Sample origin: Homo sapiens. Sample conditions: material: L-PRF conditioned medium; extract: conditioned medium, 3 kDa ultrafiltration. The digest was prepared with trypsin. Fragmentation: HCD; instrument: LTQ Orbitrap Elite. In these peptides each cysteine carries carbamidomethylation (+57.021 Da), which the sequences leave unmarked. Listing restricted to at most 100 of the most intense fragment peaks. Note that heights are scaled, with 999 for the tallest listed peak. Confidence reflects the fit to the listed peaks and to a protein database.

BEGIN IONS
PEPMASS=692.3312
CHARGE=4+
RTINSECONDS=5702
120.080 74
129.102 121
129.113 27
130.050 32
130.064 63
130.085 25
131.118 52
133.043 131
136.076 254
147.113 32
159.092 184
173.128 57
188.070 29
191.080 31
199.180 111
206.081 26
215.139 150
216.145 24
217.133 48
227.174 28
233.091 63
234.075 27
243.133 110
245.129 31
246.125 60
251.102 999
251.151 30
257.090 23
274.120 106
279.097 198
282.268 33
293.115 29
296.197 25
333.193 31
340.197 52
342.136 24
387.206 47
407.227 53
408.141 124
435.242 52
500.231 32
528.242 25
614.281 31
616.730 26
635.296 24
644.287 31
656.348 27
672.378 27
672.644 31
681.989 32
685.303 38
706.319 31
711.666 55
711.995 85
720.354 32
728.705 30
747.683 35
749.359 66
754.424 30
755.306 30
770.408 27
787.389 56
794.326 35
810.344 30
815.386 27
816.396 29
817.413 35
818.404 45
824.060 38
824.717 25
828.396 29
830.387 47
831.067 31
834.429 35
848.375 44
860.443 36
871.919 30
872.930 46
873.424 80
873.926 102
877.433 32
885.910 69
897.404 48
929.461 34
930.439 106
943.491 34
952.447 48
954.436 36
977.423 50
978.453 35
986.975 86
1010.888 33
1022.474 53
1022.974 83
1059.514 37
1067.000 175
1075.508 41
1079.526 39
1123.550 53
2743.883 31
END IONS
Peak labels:
340.197	y3 +HLA
500.231	y4 +C
614.281	y5 +N
685.303	y6 +A
848.375	y7 +Y
977.423	y8 +E
872.930	y15++
930.439	y16++ +D
986.975	y17++ +L
1067.000	y18++ +C
711.666	y18+++
1123.550	y19++ +L
749.359	y19+++
279.097	b2 +DY
408.141	b3 +E
794.326	b6 +LLC
978.453	y17-NH3++
251.102	a2
387.206	int. LLC
129.113	imm(R)
133.043	imm(C(cam))
136.076	imm(Y)
711.995	y18+++ M+1
873.424	y15++ M+1
873.926	y15++ M+2
Putative IDs:
  DYELLCLDGTRKPVEEYANCHLA (secure, 99%)
PTMs: only the fixed ones; Molecular formula: C119H184N32O40S2; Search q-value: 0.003; Protein match: Serotransferrin (TF, P02787); Position in protein: 577-599; Cleavage: one end was not made by the enzyme; Order not shown by the fragments: D1-Y2, G9-E15, H21-A23